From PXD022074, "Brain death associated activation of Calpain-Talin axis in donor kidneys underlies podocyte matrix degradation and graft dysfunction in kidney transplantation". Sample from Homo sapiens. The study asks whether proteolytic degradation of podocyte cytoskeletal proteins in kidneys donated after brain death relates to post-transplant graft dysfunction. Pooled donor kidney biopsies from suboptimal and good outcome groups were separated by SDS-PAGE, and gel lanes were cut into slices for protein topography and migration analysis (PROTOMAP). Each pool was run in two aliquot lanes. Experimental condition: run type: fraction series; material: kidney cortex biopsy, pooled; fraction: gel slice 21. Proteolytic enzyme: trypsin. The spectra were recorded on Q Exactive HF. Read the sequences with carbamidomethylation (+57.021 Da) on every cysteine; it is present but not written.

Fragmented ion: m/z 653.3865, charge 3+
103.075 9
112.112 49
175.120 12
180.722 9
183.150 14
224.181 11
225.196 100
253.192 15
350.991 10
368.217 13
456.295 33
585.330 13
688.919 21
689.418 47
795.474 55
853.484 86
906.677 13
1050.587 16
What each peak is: 175.120 (y1 +R), 456.295 (y4 +API), 585.330 (y5 +E), 795.474 (y7 +PI), 688.919 (y12++), 853.484 (y15++ +DVD), 253.192 (b2 +(+26)-LL), 368.217 (b3 +D), 1050.587 (b9), 112.112 (a1), 225.196 (a2)
First choice: (+26)-LLDVDNRVVLPIEAPIR [fairly high]
Mods: an acetaldehyde adduct on the N-terminus
Theoretical neutral mass: 1957.1360 Da
Intensity explained: 79%
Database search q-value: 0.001
Species: Homo sapiens
Order not fixed by the main ion series: L1-L2, V4-D5, N6-V9, P11-I12, A14-I16